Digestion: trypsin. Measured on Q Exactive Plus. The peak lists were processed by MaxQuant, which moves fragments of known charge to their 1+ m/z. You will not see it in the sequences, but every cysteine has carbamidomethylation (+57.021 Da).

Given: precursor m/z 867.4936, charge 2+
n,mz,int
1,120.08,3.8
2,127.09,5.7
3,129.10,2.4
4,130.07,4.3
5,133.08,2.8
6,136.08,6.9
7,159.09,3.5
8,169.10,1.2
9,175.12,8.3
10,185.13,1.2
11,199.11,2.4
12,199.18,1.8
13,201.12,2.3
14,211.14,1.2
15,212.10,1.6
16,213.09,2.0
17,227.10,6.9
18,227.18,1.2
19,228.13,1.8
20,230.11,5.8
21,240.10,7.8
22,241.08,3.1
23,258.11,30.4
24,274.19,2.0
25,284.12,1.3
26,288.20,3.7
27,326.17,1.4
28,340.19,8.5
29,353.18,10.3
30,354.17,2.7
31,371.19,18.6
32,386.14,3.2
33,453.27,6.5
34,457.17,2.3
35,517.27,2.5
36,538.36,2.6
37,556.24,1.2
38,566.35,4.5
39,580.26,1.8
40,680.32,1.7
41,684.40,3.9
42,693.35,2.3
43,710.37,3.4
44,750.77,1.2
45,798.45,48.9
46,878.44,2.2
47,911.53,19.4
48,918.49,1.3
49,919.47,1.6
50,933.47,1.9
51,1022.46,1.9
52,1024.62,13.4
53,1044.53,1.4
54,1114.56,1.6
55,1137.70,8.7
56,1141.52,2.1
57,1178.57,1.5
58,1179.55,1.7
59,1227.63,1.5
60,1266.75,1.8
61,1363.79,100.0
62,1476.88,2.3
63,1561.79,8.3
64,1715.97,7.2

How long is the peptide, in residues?
The peptide is 15 residues long.

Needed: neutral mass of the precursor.
Neutral mass: 1732.973 Da; formula: (m/z − 1.00728) × 2.

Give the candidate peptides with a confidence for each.
QEIPELLLPAINEVR - near certain, 99%

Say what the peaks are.
  169.10 internal PA
  175.12 y1+
  185.13 internal AI
  199.11 internal PE-CO
  199.18 internal LL-CO
  211.14 internal IP
  227.10 internal PE
  227.18 internal LL
  228.13 internal IN
  230.11 a2+
  240.10 b2-H2O+
  241.08 b2-NH3+
  258.11 b2+
  274.19 y2+
  340.19 internal EIP
  353.18 b3-H2O+
  354.17 b3-NH3+
  371.19 b3+
  453.27 internal IPEL
  517.27 y4+
  566.35 internal PELLL
  580.26 b5-NH3+
  693.35 b6-NH3+
  710.37 b6+
  798.45 y7+
  911.53 y8+
  1024.62 y9+
  1137.70 y10+
  1266.75 y11+
  1363.79 y12+
  1476.88 y13+

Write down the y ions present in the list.
y1, y2, y4, y7, y8, y9, y10, y11, y12 and y13.